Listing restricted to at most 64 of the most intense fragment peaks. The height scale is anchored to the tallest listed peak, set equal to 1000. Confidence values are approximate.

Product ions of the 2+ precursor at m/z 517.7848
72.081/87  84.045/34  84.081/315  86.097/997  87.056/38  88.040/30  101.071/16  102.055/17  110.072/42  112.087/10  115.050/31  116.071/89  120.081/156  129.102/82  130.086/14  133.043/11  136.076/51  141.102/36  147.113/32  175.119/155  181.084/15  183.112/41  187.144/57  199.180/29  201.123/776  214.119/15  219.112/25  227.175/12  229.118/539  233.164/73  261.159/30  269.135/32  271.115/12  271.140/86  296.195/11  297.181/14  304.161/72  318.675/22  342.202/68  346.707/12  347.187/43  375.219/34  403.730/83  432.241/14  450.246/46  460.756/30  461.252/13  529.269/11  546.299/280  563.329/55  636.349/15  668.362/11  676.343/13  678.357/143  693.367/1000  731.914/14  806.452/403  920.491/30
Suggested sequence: DLIFK[+114.0429]ER
Reliability: firm, 99%
Modified residues: a diglycine remnant of ubiquitin on K5
Formula: C46H75N13O14
Cleavages seen: 5 of 6
Observed mass: 1033.555 Da
Marked peaks:
72.081/87 [?]  84.045/34 [Imm-E-H2O]  84.081/315 [?]  86.097/997 [Imm-L/I]  87.056/38 [?]  88.040/30 [a1]  101.071/16 [?]  102.055/17 [Imm-E]  110.072/42 [?]  112.087/10 [Imm-R-NH3]  115.050/31 [?]  116.071/89 [?]  120.081/156 [Imm-F]  129.102/82 [?]  130.086/14 [?]  133.043/11 [?]  136.076/51 [?]  141.102/36 [?]  147.113/32 [?]  175.119/155 [y1]  181.084/15 [?]  183.112/41 [?]  187.144/57 [?]  199.180/29 [int LI-CO]  201.123/776 [a2]  214.119/15 [?]  219.112/25 [?]  227.175/12 [int LI]  229.118/539 [b2]  233.164/73 [int IF-CO]  261.159/30 [int IF]  269.135/32 [?]  271.115/12 [?]  271.140/86 [?]  296.195/11 [?]  297.181/14 [?]  304.161/72 [y2]  318.675/22 [?]  342.202/68 [b3]  346.707/12 [?]  347.187/43 [y4²⁺]  375.219/34 [?]  403.730/83 [y5²⁺]  432.241/14 [?]  450.246/46 [?]  460.756/30 [?]  461.252/13 [?]  529.269/11 [y3-NH3]  546.299/280 [y3]  563.329/55 [?]  636.349/15 [?]  668.362/11 [?]  676.343/13 [y4-NH3]  678.357/143 [?]  693.367/1000 [y4]  731.914/14 [?]  806.452/403 [y5]  920.491/30 [?]

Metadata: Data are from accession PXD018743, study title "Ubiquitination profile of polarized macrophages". Source species: Mus musculus. The sample: material: macrophages; treatment: vehicle (PBS); extract: K-ε-GG ubiquitin remnant peptide enrichment. enzyme=trypsin. Fragmentation: HCD; instrument: Q Exactive.